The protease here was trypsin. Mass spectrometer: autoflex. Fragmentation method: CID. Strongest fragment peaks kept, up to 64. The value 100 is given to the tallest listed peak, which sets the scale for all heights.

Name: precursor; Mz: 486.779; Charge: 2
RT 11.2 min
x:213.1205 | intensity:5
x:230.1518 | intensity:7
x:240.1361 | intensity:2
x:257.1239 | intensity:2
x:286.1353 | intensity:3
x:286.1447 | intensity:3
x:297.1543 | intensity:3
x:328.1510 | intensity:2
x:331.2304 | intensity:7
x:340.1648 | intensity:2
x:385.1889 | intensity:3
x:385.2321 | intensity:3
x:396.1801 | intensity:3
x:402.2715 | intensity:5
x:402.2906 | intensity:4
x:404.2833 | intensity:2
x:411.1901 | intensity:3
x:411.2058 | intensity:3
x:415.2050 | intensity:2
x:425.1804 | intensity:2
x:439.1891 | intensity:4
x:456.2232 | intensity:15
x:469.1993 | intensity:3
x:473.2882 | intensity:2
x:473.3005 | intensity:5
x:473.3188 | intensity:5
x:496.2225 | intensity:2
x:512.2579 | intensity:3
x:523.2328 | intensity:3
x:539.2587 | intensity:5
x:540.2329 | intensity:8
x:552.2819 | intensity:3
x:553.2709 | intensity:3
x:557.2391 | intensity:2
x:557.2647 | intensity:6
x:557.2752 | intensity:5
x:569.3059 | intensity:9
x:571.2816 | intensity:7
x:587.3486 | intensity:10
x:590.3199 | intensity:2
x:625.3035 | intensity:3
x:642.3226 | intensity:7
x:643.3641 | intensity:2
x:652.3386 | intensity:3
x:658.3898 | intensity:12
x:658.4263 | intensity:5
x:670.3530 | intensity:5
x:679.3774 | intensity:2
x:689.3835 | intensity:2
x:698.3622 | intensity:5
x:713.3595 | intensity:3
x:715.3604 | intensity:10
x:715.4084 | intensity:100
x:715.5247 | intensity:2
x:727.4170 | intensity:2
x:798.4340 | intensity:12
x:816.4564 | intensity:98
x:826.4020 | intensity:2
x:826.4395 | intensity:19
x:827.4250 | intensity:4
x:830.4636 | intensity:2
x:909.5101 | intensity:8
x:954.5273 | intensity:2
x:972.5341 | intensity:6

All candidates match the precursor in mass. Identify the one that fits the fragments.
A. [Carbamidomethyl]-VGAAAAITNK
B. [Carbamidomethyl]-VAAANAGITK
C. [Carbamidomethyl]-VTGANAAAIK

C. Per candidate, the matched b and y ions number 2 for A, 2 for B and 11 for C.

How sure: fairly high
Marked peaks: y3 = 331.2304, y4 = 402.2715, y5 = 473.3005, y6 = 587.3486, y7 = 658.3898, y8 = 715.4084, y9 = 816.4564, b6 = 571.2816, b7 = 642.3226, b8 = 713.3595, b9 = 826.4395, y9-H2O = 798.4340, b2-H2O = 240.1361, b3-H2O = 297.1543, b6-H2O = 553.2709, b7-NH3 = 625.3035, a2 = 230.1518, int(ANA) = 257.1239